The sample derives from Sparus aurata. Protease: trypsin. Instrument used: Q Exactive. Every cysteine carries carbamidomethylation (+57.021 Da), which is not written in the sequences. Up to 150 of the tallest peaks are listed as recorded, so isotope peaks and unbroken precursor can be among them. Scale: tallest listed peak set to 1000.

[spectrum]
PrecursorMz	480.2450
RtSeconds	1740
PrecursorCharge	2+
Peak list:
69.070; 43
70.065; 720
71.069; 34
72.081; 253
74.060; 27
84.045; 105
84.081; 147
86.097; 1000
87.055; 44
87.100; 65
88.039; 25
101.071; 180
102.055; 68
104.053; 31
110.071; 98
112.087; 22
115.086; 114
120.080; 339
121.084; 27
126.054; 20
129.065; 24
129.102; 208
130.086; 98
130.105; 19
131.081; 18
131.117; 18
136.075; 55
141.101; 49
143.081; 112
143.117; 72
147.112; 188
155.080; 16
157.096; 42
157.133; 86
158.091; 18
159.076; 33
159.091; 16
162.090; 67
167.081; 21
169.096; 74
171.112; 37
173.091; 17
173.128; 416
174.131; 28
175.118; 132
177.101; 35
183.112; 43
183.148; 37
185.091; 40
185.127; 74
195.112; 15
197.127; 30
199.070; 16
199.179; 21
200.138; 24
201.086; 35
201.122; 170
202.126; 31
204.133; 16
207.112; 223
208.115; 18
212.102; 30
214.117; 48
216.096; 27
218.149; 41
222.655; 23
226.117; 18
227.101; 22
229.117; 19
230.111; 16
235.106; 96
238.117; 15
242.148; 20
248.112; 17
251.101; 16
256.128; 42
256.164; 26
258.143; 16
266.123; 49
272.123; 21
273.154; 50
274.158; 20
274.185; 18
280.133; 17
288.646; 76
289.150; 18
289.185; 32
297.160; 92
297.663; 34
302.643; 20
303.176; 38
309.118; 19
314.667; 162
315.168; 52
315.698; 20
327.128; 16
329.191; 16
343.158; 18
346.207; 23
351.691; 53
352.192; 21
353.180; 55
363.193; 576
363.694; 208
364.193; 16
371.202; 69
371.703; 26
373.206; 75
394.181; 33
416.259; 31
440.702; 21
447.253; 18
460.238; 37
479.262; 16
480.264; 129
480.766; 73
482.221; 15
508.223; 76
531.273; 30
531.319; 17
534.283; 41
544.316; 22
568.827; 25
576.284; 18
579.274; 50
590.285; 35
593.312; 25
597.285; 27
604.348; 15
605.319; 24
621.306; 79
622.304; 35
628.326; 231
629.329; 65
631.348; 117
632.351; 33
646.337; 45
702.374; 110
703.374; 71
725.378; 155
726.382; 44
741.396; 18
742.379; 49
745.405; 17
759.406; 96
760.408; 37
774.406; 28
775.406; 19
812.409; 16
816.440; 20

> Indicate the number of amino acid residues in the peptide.
It has 9 residues.

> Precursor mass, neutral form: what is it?
Evaluating 2 × (m/z − 1.00728) gives 958.475 Da.

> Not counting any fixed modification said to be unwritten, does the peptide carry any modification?
Negative.

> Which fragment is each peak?
- y1 +K, 147.112
- y3 +PE, 373.206
- y4 +S, 460.238
- y5 +A, 531.273
- y6 +P, 628.326
- y6(2+), 314.667
- y7 +P, 725.378
- y7(2+), 363.193
- y8 +S, 812.409
- b2 +FS, 235.106
- y1-18, 129.102
- y1-17, 130.086
- y2-18, 258.143
- a2, 207.112
- int(PAS-18), 238.117
- int(PAS), 256.128
- int(SPPA), 353.180
- int(PASPE), 482.221
- int(PPASPE), 579.274
- Imm-P, 70.065
- Imm-E-18, 84.045
- Imm-K-17, 84.081
- Imm-E, 102.055
- Imm-F, 120.080
- Imm-P iso1, 71.069
- Imm-F iso1, 121.084
- y1-18 iso1, 130.105
- a2 iso1, 208.115
- y6(2+) iso1, 315.168
- y7(2+) iso1, 363.694
- y7(2+) iso2, 364.193
- y6 iso1, 629.329
- y7 iso1, 726.382

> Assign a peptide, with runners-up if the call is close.
1. FSPPASPEK	0.99
Likely also present: GAHQNIIPASTGAAK, charge 3, m/z 479.26; its peaks: b2 129.065, y2 218.149, b3 266.123, y3 289.185, y4 346.207, b4 394.181, y5 447.253, b5 508.223, y6 534.283, y7 605.319, b6 621.306, y8 702.374